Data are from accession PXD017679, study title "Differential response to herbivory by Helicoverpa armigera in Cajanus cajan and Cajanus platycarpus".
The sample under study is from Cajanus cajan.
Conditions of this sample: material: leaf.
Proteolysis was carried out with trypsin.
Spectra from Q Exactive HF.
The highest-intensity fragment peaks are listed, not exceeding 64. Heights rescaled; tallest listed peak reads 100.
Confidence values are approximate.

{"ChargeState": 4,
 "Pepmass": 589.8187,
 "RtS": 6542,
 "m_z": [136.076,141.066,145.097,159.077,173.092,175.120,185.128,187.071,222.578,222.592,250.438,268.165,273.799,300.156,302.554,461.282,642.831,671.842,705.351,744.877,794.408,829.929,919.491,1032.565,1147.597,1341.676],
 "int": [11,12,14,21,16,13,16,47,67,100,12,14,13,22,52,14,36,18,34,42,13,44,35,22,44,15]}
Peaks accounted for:
| m/z | ion |
|---|---|
| 187.071 | b2+ |
| 829.929 | y15++ |
| 1147.597 | y10+ |
| 744.877 | y13++ |
| 642.831 | y11++ |
| 919.491 | y8+ |
| 705.351 | y6+ |
| 1032.565 | y9+ |
| 300.156 | b3+ |
| 159.077 | a2+ |
| 173.092 | int(TA) |
| 185.128 | int(AL) |
| 1341.676 | y12+ |
| 461.282 | y4+ |
| 145.097 | int(TA-CO) |
| 794.408 | y14++ |
| 175.120 | y1+ |
Proposed sequence: GEILTALAVFGHDLTLDEASKR
Estimated confidence: secure
Modifications: none
Bonds covered: 13 of 21
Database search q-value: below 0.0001
Source protein: Aminopeptidase (KK1_040231, A0A151R7C2)
Observed mass: 2355.246 Da
Stretches of unproven order: G1-E2, L4-L7, T15-L16, D17-E18, A19-K21